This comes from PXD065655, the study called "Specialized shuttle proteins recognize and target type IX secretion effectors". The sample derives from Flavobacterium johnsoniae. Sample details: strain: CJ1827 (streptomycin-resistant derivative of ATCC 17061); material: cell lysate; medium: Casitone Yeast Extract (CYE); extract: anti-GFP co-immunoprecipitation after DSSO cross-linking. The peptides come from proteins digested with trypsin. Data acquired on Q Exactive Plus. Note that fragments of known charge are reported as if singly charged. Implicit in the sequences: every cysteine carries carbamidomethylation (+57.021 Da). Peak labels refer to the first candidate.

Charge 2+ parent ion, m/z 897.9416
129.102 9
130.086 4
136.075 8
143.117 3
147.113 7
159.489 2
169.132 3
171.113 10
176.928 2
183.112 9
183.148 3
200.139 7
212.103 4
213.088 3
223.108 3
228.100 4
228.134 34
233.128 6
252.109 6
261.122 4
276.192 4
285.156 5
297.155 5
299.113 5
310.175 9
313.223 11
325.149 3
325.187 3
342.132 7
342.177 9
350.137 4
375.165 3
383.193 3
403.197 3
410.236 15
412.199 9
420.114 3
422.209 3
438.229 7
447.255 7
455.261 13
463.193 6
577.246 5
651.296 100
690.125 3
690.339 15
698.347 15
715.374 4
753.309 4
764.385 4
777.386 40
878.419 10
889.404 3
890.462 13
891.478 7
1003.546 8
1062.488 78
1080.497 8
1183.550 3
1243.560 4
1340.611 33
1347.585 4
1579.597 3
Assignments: {"147.113": "y1", "310.175": "y2", "651.296": "y5", "764.385": "y6", "878.419": "y7", "1080.497": "y8", "1243.560": "y9", "1340.611": "y10", "171.113": "b2", "228.134": "b3", "455.261": "b5", "715.374": "b7", "129.102": "y1-H2O", "130.086": "y1-NH3", "1062.488": "y8-H2O", "438.229": "b5-NH3", "698.347": "b7-NH3", "143.117": "a2", "200.139": "a3", "212.103": "int(NP)", "213.088": "int(PD)", "233.128": "int(PY-CO)", "261.122": "int(PY)", "285.156": "int(GLN)", "325.187": "int(LNP)", "342.177": "int(GGLN)", "375.165": "int(NPY)", "463.193": "int(PYW(ox))", "136.075": "immonium Y"}
Potential peptides:
1) LGGLNPYW(ox)NIPDEYK, high
Mods: oxidation on W8 | Elemental formula: C84H119N19O25 | Error: +3.5 ppm | Share of listed intensity explained: 65% | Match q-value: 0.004 | Protein: Protein involved in gliding motility SprC (SAMN05444388_108160, A0A1M5RIS8) | Taxon: Flavobacterium johnsoniae | Precursor neutral mass: 1793.869 Da | Order not fixed by the main ion series: L1-G2, L4-N5, P11-E13